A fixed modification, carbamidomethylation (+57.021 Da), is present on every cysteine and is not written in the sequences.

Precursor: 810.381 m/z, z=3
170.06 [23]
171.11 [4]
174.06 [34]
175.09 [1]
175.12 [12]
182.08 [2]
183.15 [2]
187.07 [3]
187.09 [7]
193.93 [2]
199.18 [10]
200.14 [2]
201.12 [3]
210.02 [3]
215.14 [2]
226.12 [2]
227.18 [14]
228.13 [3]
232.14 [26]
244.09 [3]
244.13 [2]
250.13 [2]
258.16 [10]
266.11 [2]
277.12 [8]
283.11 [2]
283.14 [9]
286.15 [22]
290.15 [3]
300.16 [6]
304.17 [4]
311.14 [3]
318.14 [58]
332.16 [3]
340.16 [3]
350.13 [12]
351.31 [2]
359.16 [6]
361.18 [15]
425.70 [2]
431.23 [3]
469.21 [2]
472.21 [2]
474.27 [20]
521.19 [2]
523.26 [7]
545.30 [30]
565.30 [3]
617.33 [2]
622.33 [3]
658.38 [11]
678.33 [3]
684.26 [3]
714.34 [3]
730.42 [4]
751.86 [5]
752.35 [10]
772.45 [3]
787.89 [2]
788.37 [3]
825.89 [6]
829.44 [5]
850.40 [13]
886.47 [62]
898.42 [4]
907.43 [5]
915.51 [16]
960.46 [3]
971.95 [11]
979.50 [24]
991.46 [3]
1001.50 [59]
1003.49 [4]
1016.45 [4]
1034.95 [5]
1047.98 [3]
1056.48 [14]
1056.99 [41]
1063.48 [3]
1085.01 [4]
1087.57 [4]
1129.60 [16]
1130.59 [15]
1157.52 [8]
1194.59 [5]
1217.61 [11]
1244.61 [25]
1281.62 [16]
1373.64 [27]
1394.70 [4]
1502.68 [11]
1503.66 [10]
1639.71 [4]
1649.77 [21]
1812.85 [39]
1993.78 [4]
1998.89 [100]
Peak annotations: 175.12 y1 +R, 232.14 y2 +G, 361.18 y3 +E, 474.27 y4 +L, 545.30 y5 +A, 658.38 y6 +L, 829.44 y8 +GN, 886.47 y9 +G, 1001.50 y10 +D, 1129.60 y11 +K, 565.30 y11(2+), 1244.61 y12 +D, 1373.64 y13 +E, 1502.68 y14 +E, 751.86 y14(2+), 1649.77 y15 +F, 1812.85 y16 +Y, 1998.89 y18 +GE, 318.14 b2 +VW[+31.9898], 431.23 b3 +L, 1056.48 b8, 678.33 y13-18(2+), 898.42 y16-17(2+), 991.46 y18-17(2+), 1047.98 y19-17(2+), 1639.71 b14-18, 290.15 a2, 171.11 LG internal, 187.07 GE internal, 200.14 NL-28 internal, 228.13 NL internal, 244.13 DK internal, 277.12 FE internal, 283.14 YF-28 internal, 300.16 LGE internal, 304.17 W[+31.9898]L-28 internal, 311.14 YF internal, 332.16 W[+31.9898]L internal, 350.13 GEY internal, 359.16 DKD internal, 521.19 FEED internal
Proposed peptide: VW[+31.9898]LGEYFEEDKDGGNLALEGR
Posterior probability: 85%
Competing matches: anything else (confidence 15%)
Theoretical neutral mass: 2428.1183 Da
Protein: Phosphoketolase (SMACR_06396, A0A8S8ZI62)
Position in protein: 456-476
Measured neutral mass: 2428.121 Da

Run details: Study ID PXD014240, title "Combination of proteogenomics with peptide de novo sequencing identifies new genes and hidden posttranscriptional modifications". Organism: Sordaria macrospora. Conditions of this sample: strain: R19027 (wild type); genotype: wild type; genome: PRJNA391581; material: mycelium; time: 7 days; medium: BMM liquid medium; method: trypsin digestion, pH 8. Digested with trypsin.